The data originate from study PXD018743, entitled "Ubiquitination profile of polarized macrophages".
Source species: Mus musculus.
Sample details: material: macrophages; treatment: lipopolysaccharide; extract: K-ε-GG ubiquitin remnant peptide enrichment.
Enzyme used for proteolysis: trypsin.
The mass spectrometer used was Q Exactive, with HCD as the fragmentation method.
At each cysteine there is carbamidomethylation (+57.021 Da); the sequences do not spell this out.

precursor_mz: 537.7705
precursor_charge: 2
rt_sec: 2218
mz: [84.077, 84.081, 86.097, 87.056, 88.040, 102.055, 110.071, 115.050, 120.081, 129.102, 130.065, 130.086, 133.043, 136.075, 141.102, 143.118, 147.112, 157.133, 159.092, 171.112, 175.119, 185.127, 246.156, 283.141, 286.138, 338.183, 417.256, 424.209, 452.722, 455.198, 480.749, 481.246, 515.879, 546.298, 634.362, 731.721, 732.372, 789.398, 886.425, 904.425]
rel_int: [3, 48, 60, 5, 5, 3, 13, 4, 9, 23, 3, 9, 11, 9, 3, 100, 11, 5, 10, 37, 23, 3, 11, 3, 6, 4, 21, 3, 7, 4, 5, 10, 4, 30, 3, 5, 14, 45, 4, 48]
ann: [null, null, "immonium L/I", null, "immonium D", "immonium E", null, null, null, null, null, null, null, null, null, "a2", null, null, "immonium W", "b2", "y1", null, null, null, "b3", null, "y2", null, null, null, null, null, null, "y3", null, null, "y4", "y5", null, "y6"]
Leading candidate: GLDGWEK[+114.0429]R, probability 0.99
PTMs: a diglycine remnant of ubiquitin on K7
Error: +1.0 ppm
Intensity explained: 65%
Backbone bonds with an ion: 6 of 7
Source protein: Adenylosuccinate synthetase isozyme 2 (Adss2, P46664)
Position in protein: 119-126
Taxon: Mus musculus